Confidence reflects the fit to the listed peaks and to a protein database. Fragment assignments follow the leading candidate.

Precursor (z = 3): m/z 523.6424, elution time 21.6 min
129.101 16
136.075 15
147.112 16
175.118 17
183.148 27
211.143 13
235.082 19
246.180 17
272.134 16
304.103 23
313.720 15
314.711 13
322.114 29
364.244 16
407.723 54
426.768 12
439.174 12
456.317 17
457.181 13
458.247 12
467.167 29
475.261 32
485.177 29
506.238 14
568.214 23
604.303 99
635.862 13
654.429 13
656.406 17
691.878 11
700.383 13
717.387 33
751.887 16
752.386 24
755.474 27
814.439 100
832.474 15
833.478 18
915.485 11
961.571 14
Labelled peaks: 175.12 [y1]; 475.26 [y4]; 604.30 [y5]; 717.39 [y6]; 814.44 [y7]; 407.72 [y7(2+)]; 915.49 [y8]; 458.25 [y8(2+)]; 129.10 [b2(2+)]; 654.43 [b6]; 755.47 [b7]; 426.77 [b8(2+)]; 183.15 [int(PI-CO)]; 211.14 [int(PI)]
Proposed peptides:
- KKQGIVTPIEAQTR [99%]
Modifications: none
Molecular formula: C68H121N21O21
Calculated mass: 1567.9046 Da
Mass error: +0.5 ppm
Matched intensity: 50%
Precursor neutral mass: 1567.905 Da

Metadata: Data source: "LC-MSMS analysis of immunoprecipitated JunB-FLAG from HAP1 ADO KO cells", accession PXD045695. Sample organism: Homo sapiens. Peptides were produced with trypsin as the protease. Fragment spectra were generated by HCD and measured on Orbitrap Eclipse.